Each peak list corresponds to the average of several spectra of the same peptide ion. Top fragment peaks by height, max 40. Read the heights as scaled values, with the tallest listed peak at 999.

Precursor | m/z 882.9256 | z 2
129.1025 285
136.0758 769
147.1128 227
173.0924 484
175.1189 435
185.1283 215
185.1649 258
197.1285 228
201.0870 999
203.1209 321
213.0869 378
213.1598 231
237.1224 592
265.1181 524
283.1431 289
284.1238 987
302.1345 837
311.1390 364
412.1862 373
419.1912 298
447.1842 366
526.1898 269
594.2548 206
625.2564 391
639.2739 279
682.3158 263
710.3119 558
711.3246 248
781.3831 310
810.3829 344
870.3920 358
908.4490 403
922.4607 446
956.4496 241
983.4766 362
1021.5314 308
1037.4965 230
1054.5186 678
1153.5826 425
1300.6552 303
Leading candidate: AETYFVALDDTGHVIN - high, 90%
Mods: none | Theoretical neutral mass: 1763.8366 Da | Explained intensity: 63% | Backbone bonds with an ion: 7 of 15 | Protein: Osmotically-inducible putative lipoprotein OsmE (osmE, P0ADB1) | Order taken from the database: A1-E2, D9-N16
Annotated peaks:
- y8, 870.3920
- y9, 983.4766
- y10, 1054.5186
- y11, 1153.5826
- y12, 1300.6552
- b2, 201.0870
- b3, 302.1345
- b6, 711.3246
- y10-NH3, 1037.4965
- b3-H2O, 284.1238
- b4-H2O, 447.1842
- b5-H2O, 594.2548
- a2, 173.0924
- int. AL, 185.1283
- int. VI-CO, 185.1649
- int. VI, 213.1598
- int. TY-CO, 237.1224
- int. TY, 265.1181
- int. YF-CO, 283.1431
- int. YF, 311.1390
- int. TYF, 412.1862
- imm Y, 136.0758

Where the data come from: The specimen is from Escherichia coli. Peptide fragmentation: HCD.